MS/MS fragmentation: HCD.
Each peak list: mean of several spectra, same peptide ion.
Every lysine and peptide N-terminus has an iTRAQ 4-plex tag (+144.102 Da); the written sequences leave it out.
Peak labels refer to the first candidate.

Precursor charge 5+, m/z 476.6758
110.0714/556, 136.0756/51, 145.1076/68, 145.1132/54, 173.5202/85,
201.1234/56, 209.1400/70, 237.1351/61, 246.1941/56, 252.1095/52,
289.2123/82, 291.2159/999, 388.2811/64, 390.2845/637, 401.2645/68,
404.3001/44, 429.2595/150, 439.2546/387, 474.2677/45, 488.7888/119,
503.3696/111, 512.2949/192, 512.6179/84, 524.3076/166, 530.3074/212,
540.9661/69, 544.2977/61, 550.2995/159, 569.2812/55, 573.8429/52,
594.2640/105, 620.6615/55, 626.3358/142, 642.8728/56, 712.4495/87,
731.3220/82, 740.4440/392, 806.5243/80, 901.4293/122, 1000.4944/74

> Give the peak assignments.
m/z 291.22: y1+
m/z 390.28: y2+
m/z 503.37: y3+
m/z 429.26: b3+
m/z 530.31: b4+
m/z 740.44: b6+
m/z 439.25: b7++
m/z 488.79: b8++
m/z 524.31: b9++
m/z 573.84: b10++
m/z 474.27: b12+++
m/z 550.30: b14+++
m/z 626.34: b16+++
m/z 401.26: a3+
m/z 712.45: a6+
m/z 209.14: int(HV-CO)
m/z 237.14: int(HV)
m/z 252.11: int(HN)
m/z 110.07: H immonium
m/z 145.11: intact tag

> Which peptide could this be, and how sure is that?
NGLTPLHVAVHHNNLDIVK, probability 0.99

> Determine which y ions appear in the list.
y1, y2 and y3.

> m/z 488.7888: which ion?
The peak at m/z 488.7888 comes from b8++, that is, the first 8 residues (NGLTPLHV), charge 2+.